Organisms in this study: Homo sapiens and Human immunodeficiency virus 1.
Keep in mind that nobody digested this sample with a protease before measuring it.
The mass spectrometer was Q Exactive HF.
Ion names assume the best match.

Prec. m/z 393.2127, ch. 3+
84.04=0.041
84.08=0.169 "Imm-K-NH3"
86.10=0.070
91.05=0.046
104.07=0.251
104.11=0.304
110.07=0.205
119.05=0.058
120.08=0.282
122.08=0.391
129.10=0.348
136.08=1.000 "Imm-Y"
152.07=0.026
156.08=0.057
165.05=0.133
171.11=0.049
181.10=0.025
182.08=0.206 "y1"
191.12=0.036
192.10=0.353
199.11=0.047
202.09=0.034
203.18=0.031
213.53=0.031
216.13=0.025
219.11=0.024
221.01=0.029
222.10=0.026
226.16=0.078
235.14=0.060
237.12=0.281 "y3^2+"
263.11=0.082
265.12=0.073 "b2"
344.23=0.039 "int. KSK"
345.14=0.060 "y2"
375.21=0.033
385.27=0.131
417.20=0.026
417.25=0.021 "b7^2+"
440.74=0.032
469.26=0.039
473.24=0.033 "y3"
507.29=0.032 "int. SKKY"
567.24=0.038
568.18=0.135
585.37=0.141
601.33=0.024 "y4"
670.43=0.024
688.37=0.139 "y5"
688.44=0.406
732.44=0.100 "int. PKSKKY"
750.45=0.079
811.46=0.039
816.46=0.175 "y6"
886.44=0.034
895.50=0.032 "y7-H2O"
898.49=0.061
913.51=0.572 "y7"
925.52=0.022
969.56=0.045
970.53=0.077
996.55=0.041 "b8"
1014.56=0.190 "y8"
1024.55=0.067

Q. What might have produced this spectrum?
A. YTPKSKKYY (prob. 99%)